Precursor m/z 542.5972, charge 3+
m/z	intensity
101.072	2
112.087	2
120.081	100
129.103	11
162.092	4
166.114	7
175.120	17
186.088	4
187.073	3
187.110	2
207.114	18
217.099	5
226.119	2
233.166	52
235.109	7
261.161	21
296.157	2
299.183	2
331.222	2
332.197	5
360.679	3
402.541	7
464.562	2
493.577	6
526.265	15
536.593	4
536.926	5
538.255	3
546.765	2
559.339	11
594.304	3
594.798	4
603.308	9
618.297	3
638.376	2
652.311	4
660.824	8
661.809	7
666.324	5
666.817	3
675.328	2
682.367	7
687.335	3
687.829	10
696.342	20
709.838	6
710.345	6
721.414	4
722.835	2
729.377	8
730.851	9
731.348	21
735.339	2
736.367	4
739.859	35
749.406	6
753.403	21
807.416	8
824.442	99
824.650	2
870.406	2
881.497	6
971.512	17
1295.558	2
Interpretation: FSADISREEMERR, secure, 99%
Chemical formula: C66H108N22O24S
Theoretical neutral mass: 1624.7628 Da
Precursor error: +4.3 ppm
Intensity explained: 47%
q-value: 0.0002
Protein match: Methionyl-tRNA formyltransferase (C3Y92_14440, A0A4P6HMS3)
Residues: 184-196
Observed mass: 1624.770 Da
Order not shown by the fragments: S6-E8, M10-E11
Marked peaks:
112.087	imm R-NH3
120.081	imm F
166.114	y2 2+
175.120	y1
187.073	internal AD
207.114	a2
217.099	b2-H2O
235.109	b2
296.157	y4 2+
331.222	y2
360.679	y5 2+
464.562	y11 3+
493.577	y12 3+
536.593	p-H2O 3+
536.926	p-NH3 3+
538.255	y8-NH3 2+
546.765	y8 2+
594.304	y9-H2O 2+
594.798	y9-NH3 2+
603.308	y9 2+
652.311	y10-NH3 2+
660.824	y10 2+
687.335	y11-H2O 2+
687.829	y11-NH3 2+
696.342	y11 2+
730.851	y12-H2O 2+
731.348	y12-NH3 2+
739.859	y12 2+
1295.558	b11
Another precursor seems to contribute: LFAARPPAGQG, 2+, precursor 542.80. Ions: b2 261.161, b3 332.197, y6 526.265, b5 559.339, y7 682.367, y8 753.403, y9 824.442, b9 881.497, y10 971.512

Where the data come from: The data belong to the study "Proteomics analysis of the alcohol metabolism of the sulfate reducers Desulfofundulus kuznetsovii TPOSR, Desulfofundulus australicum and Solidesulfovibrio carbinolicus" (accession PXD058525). The protein sample was treated with trypsin for digestion. The instrument in this experiment was Orbitrap Exploris 480; ions were fragmented by HCD.